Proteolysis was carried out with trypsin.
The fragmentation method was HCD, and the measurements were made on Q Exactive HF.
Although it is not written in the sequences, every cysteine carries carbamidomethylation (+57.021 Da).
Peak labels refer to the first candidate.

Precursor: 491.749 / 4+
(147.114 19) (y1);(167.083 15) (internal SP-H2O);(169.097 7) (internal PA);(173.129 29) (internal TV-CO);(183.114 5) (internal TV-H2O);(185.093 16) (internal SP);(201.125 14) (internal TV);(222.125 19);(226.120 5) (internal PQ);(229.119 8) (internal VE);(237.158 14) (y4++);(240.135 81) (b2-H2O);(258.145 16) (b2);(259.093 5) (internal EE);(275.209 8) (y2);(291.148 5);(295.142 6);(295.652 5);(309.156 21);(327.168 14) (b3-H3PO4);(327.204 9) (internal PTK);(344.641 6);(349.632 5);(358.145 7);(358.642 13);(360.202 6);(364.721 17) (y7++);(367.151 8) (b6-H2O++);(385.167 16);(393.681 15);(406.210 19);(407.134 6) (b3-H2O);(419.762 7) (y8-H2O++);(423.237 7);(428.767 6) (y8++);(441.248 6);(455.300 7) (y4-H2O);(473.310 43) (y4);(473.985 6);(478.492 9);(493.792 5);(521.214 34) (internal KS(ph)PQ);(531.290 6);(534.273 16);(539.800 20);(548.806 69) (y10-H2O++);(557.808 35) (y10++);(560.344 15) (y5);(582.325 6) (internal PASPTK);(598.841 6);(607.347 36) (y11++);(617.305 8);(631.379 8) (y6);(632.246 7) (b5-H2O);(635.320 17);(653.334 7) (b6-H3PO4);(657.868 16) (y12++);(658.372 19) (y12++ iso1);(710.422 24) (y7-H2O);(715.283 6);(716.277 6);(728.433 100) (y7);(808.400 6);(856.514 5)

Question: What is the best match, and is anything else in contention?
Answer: EKS(ph)PQTVEEKPASPTKK [high]

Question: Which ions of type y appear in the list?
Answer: y1, y2, y4, y5, y6, y7, y8, y10, y11 and y12.